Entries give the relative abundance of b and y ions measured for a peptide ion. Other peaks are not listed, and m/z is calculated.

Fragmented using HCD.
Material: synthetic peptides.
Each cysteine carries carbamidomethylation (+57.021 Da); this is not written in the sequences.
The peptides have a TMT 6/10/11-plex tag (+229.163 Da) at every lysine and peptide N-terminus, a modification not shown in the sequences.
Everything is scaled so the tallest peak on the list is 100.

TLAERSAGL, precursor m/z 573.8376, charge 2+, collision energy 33
132.102	21	y1+
189.123	60	y2+
260.160	10	y3+
331.218	59	b1+
347.193	7	y4+
400.745	100	b5++
444.261	19	b6++
444.302	19	b2+
479.780	23	b7++
503.294	41	y5+
508.290	44	b8++
515.339	34	b3+
632.336	14	y6+
644.382	61	b4+
703.373	33	y7+
816.457	54	y8+

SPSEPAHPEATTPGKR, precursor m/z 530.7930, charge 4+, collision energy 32
175.119	1	y1+
317.202	2	b1+
343.729	1	y4++
395.898	11	y9+++
441.584	10	y10+++
468.243	14	b7++
480.295	6	y7++
497.614	10	y12+++
501.287	1	b3+
544.817	6	y8++
593.343	100	y9++
601.990	3	y15+++
630.330	17	b4+
649.351	1	b15+++
661.873	5	y10++
697.391	2	y11++
727.382	1	b5+
745.917	3	y12++
798.419	29	b6+
935.478	3	b7+

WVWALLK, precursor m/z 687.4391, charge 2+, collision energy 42
376.276	64	y1+
416.250	100	b1+
489.360	37	y2+
515.318	58	b2+
602.444	25	y3+
673.481	24	y4+
701.397	25	b3+
772.434	30	b4+
859.560	21	y5+
885.518	13	b5+
958.629	9	y6+
998.602	3	b6+

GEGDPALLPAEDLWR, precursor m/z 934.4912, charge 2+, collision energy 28
175.119	7	y1+
287.192	2	b1+
361.198	1	y2+
416.234	7	b2+
473.256	2	b3+
474.282	19	y3+
588.283	100	b4+
756.373	4	b6+
869.457	11	b7+
886.442	16	y7+
982.541	17	b8+
999.526	5	y8+
1112.610	2	y9+
1279.673	1	b11+
1280.700	36	y11+
1394.700	3	b12+
1395.727	2	y12+
1452.748	1	y13+

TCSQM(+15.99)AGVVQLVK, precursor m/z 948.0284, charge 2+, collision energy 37
331.218	22	b1+
376.276	100	y1+
475.344	42	y2+
491.249	21	b2+
578.281	21	b3+
588.428	33	y3+
706.339	44	b4+
716.487	32	y4+
815.555	30	y5+
853.375	7	b5+
914.624	7	y6+
924.412	5	b6+
971.645	18	y7+
981.433	12	b7+
1042.682	20	y8+
1080.502	13	b8+
1179.570	9	b9+
1307.629	7	b10+
1519.781	3	b12+

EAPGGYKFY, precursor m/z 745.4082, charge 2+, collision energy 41
359.213	100	b1+
430.250	45	b2+
527.303	5	b3+
581.337	5	b7++
584.324	7	b4+
641.346	14	b5+
654.871	1	b8++
686.407	16	y3+
804.409	10	b6+
849.471	5	y4+
906.492	8	y5+
963.514	10	y6+
1060.567	23	y7+
1131.604	8	y8+

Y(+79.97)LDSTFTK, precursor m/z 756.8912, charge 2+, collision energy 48
376.276	55	y1+
473.200	100	b1+
477.323	35	y2+
586.284	16	b2+
624.392	15	y3+
701.311	72	b3+
725.440	6	y4+
788.343	9	b4+
812.472	14	y5+
927.498	3	y6+
1040.583	3	y7+

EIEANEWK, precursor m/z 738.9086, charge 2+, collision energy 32
359.213	100	b1+
376.276	72	y1+
472.297	51	b2+
562.355	86	y2+
601.339	77	b3+
672.377	40	b4+
691.398	26	y3+
786.419	35	b5+
805.441	40	y4+
876.478	64	y5+
915.462	83	b6+
1005.520	62	y6+
1101.541	31	b7+
1118.604	58	y7+

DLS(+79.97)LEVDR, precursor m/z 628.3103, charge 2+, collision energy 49
175.119	100	y1+
290.146	10	y2+
345.197	56	b1+
389.214	16	y3+
458.281	17	b2+
518.257	4	y4+
631.341	3	y5+

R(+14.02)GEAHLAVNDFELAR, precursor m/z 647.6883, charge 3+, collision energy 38
175.119	19	y1+
246.156	2	y2+
293.679	7	b3++
329.198	12	b4++
359.240	8	y3+
397.727	100	b5++
400.287	3	b1+
454.269	43	b6++
488.283	4	y4+
489.788	43	b7++
539.322	6	b8++
586.351	6	b3+
596.343	8	b9++
635.351	25	y5+
653.857	14	b10++
657.388	12	b4+
727.391	3	b11++
750.378	7	y6+
791.912	4	b12++
794.447	17	b5+
864.421	24	y7+
883.973	3	b14++
963.489	21	y8+
1034.526	31	y9+
1147.611	7	y10+